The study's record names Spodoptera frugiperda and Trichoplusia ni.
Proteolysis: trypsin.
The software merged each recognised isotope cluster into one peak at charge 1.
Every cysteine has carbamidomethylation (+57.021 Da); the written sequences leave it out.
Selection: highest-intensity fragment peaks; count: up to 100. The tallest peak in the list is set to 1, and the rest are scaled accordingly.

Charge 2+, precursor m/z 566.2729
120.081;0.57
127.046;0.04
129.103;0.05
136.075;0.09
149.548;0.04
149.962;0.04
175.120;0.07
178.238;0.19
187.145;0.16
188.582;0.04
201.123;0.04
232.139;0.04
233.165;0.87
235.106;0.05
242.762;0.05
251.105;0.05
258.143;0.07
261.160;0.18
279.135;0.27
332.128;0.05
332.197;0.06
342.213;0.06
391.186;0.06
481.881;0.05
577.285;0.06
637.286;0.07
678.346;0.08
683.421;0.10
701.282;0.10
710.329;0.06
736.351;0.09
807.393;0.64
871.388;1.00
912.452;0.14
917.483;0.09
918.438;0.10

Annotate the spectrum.
y3+ +DEK 391.186, y5+ +M[Oxidation]Y 701.282, y7+ +AV 871.388, b2+ +FI 261.160, b3+ +A 332.197, y1-H2O+ 129.103, y2-H2O+ 258.143, y5-CH4SO+ 637.286, y6-CH4SO+ 736.351, y7-CH4SO+ 807.393, a2+ 233.165, imm(F) 120.081, imm(Y) 136.075

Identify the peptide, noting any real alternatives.
- FIAVM[Oxidation]YDEK (highly likely, 95%)